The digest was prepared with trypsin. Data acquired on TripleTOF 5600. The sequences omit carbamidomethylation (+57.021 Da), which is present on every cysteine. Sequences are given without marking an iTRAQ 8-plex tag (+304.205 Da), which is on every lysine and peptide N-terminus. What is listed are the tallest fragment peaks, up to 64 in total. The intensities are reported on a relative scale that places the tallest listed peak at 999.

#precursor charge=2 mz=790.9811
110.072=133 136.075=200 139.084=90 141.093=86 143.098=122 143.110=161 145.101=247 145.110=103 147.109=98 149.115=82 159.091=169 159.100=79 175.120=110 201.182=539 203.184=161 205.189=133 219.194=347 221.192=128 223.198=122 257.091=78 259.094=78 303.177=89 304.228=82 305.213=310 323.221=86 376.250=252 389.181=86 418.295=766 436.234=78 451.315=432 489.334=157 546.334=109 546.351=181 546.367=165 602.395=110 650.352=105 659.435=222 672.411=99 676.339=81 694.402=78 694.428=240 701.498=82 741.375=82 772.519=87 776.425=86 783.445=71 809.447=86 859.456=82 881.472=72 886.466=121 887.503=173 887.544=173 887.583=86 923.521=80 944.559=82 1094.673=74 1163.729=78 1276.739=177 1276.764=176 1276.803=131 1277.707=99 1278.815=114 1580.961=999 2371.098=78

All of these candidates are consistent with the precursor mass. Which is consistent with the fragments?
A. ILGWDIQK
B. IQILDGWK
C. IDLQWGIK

B, IQILDGWK. The number of matched b and y ions is 2 for A, 8 for B and 2 for C.

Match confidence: very strong
What each peak is:
- y1, 451.315
- y4, 809.447
- b1, 418.295
- b2, 546.351
- b3, 659.435
- b4, 772.519
- b5, 887.544
- b6, 944.559
- p, 1580.961
- W immonium, 159.091
- cleaved tag, 305.213